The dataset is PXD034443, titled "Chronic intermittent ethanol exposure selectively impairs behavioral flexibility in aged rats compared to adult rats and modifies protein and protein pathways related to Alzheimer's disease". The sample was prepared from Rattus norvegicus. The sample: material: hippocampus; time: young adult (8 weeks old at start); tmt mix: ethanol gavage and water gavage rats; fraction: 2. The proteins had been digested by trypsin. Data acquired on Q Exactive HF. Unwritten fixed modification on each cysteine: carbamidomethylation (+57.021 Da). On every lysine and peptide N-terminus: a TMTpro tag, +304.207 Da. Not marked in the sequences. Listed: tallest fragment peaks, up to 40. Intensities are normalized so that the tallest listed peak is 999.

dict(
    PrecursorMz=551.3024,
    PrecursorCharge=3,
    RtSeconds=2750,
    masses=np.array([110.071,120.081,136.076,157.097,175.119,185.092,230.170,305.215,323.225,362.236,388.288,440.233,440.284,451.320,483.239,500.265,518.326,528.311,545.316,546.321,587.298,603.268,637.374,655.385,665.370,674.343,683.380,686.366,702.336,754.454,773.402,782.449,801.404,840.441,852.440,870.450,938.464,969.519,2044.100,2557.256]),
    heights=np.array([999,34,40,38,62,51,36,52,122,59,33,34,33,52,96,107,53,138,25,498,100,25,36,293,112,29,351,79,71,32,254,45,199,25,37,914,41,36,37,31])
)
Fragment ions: y1 +R = 175.119; y4 +PPM = 500.265; y5 +S = 587.298; y6 +V = 686.366; y7 +S = 773.402; y8 +P = 870.450; y9 +V = 969.519; b1 +G = 362.236; b3 +PS = 546.321; b4 +H = 683.380; b5 +V = 782.449; y4-NH3 = 483.239; y8-H2O = 852.440; b3-H2O = 528.311; b4-H2O = 665.370; a3 = 518.326; a4 = 655.385; a5 = 754.454; internal PS-CO = 157.097; internal PS = 185.092; H immonium = 110.071; intact tag = 305.215
Best hit: GPSHVPSVSPPMR 99%
Precursor mass error: +1.0 ppm; Matched intensity: 83%; Cleavages seen: 9 of 12; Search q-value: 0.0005; Source protein: Heparan sulfate proteoglycan 2 (Hspg2, F1LTJ5); Residues: 2637-2649; Species: Rattus norvegicus; Measured neutral mass: 1650.885 Da; Order not fixed by the main ion series: P2-S3, P10-M12